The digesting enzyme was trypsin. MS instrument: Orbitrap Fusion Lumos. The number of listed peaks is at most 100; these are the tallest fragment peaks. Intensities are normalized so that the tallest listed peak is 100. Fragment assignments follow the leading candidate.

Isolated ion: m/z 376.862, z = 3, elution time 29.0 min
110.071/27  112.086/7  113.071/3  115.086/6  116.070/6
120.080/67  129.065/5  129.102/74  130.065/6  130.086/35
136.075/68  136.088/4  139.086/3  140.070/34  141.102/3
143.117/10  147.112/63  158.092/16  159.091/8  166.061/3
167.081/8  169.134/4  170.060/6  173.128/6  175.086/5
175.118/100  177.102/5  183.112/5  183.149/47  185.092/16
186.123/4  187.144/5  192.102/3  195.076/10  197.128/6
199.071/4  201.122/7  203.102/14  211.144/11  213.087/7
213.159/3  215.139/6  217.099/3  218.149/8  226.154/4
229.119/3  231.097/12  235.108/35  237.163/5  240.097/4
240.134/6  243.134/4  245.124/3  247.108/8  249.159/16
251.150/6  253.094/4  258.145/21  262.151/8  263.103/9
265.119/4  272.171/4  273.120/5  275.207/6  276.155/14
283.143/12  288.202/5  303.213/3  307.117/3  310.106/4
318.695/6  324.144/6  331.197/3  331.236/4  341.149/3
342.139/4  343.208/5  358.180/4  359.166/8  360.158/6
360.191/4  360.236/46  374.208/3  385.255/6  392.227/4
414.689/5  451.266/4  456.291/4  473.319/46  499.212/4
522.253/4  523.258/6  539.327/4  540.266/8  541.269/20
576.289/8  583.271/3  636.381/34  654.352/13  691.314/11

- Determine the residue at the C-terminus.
  Arginine, R.

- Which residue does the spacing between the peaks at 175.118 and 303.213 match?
  The residue matching the gap of 128.095 is lysine (K), residue mass 128.095.

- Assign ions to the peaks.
  175.118 y1 | 303.213 y2 | 360.236 y3 | 473.319 y4 | 237.163 y4^2 | 636.381 y5 | 318.695 y5^2 | 392.227 y6^2 | 231.097 b2 | 158.092 y1-NH3 | 343.208 y3-NH3 | 456.291 y4-NH3 | 213.087 b2-H2O | 203.102 a2 | 112.086 immonium R-NH3 | 120.080 immonium F | 136.075 immonium Y

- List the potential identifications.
  ETDFYLGKR - 99%

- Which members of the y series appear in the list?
  y1, y2, y3, y4, y5 and y6.

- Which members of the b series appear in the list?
  b2.

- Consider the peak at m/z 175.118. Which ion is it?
  At m/z 175.118: y1, corresponding to the last residue (R), charge 1+.